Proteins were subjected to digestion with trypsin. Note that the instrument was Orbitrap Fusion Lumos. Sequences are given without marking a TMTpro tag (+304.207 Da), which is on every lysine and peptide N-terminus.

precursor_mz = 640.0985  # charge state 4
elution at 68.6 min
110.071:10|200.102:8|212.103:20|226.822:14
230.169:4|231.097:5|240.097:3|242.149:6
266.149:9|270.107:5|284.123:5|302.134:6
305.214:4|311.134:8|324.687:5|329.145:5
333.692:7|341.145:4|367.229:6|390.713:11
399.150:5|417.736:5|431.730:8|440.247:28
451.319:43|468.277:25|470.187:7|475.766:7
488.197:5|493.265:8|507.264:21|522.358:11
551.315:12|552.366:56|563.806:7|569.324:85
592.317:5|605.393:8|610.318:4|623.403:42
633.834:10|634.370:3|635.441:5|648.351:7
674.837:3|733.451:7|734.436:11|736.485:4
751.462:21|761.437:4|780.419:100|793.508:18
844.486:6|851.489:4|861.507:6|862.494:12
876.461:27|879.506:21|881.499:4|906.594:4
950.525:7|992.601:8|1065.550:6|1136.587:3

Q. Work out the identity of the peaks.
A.
- internal AQ, 200.102
- internal PN, 212.103
- internal TE, 231.097
- internal QI, 242.149
- internal ATE-H2O, 284.123
- internal ATE, 302.134
- cleaved tag, 305.214
- internal EAQ-H2O, 311.134
- internal EAQ, 329.145
- y4-H2O++, 367.229
- y1+, 451.319
- b1+, 468.277
- b2-H2O+, 551.315
- y2+, 552.366
- b2+, 569.324
- y3-H2O+, 605.393
- y3+, 623.403
- y4-H2O+, 733.451
- y4-NH3+, 734.436
- y4+, 751.462
- b4+, 780.419
- y5-H2O+, 861.507
- y5-NH3+, 862.494
- b6+, 950.525
- y6+, 992.601
- b7+, 1065.550
- b8+, 1136.587

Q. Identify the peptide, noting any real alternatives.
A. YTPNVADATEAQIQQATK (confidence 0.99)

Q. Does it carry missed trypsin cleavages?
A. Zero missed sites.

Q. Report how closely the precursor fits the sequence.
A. Expected m/z 640.0993; deviation -1.2 ppm.